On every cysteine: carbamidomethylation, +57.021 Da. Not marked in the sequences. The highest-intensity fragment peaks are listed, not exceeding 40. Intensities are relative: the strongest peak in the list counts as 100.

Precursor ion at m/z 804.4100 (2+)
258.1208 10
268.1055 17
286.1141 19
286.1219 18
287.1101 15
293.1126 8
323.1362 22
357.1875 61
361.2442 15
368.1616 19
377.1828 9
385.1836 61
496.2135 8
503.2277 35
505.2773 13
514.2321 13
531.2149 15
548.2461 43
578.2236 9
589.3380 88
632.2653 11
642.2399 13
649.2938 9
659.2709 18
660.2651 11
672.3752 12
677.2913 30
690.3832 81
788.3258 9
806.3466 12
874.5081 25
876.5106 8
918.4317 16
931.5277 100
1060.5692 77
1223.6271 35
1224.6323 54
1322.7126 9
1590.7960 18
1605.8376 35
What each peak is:
| m/z | ion |
|---|---|
| 361.2442 | y3+ |
| 589.3380 | y5+ |
| 690.3832 | y6+ |
| 874.5081 | y8+ |
| 931.5277 | y9+ |
| 1060.5692 | y10+ |
| 1223.6271 | y11+ |
| 1322.7126 | y12+ |
| 286.1141 | b3+ |
| 385.1836 | b4+ |
| 548.2461 | b5+ |
| 677.2913 | b6+ |
| 918.4317 | b9+ |
| 672.3752 | y6-H2O+ |
| 268.1055 | b3-H2O+ |
| 531.2149 | b5-NH3+ |
| 660.2651 | b6-NH3+ |
| 788.3258 | b8-NH3+ |
| 258.1208 | a3+ |
| 357.1875 | a4+ |
| 649.2938 | a6+ |
| 293.1126 | int YE |
| 377.1828 | int NVY |
Ranking:
  GNNVYEGAITPMTLK (99%)
PTMs: none
Chemical formula: C70H114N18O23S
Monoisotopic mass: 1606.8025 Da
Backbone bonds with an ion: 8 of 14
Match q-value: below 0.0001
From protein: Membrane alanine aminopeptidase (CCNA_01202, A0A0H3C5Y0)
Location: 755-769
Species: Caulobacter vibrioides
Residues the ladder does not order: G1-N3, A8-I9, P11-M12, T13-K15

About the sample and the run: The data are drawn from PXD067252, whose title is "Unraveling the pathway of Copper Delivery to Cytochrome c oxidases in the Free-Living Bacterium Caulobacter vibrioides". The sample was sourced from Caulobacter vibrioides NA1000. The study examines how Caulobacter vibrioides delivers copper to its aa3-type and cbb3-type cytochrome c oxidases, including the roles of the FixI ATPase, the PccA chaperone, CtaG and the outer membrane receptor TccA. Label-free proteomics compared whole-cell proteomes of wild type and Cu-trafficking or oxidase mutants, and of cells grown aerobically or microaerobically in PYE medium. Sample details: strain: NA1000; material: whole cells. Digestion protease: trypsin. Instrument of acquisition: timsTOF Pro.